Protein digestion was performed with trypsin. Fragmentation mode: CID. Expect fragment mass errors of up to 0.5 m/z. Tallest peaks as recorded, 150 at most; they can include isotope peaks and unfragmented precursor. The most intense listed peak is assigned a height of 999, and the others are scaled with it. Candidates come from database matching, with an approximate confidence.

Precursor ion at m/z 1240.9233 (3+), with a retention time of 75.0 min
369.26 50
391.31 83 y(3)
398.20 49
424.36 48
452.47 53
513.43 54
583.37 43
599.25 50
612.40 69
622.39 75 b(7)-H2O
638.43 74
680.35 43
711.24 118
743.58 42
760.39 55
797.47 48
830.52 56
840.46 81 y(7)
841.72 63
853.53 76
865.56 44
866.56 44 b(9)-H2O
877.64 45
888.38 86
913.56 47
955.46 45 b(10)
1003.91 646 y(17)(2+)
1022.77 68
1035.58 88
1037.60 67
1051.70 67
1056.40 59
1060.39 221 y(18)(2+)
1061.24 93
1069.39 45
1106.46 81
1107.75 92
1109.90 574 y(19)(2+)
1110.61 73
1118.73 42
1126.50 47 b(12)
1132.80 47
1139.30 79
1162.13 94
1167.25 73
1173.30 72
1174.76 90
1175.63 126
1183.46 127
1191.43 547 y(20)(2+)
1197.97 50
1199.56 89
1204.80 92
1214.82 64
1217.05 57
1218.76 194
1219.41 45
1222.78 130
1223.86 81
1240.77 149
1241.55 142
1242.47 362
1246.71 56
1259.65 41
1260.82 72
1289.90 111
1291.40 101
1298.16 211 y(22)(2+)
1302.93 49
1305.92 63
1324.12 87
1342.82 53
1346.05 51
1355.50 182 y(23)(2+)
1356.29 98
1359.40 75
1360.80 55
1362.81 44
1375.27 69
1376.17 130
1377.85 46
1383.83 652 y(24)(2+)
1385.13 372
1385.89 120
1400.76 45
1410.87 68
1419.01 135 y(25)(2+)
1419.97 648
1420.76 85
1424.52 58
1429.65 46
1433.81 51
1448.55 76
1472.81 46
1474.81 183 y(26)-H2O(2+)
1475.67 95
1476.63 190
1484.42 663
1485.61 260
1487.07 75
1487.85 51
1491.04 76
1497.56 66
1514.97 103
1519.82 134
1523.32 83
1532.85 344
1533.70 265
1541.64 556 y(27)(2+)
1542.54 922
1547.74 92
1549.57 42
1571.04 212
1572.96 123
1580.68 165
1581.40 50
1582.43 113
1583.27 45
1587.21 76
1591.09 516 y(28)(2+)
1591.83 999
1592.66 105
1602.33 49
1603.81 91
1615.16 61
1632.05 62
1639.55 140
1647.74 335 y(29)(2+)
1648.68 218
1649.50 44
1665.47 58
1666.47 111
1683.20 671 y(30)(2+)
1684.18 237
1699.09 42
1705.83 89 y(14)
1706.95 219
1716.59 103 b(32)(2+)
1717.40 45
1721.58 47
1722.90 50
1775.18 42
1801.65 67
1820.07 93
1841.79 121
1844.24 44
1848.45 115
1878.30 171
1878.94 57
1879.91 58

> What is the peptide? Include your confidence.
- IGSVALVDEAGNLTYVIKGDTEDENYNNYTATDR, 0.99

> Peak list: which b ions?
b10, b12 and b32.

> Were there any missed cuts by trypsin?
The count is 1, after K18.

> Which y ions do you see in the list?
y3, y7, y14, y17, y18, y19, y20, y22, y23, y24, y25, y27, y28, y29 and y30.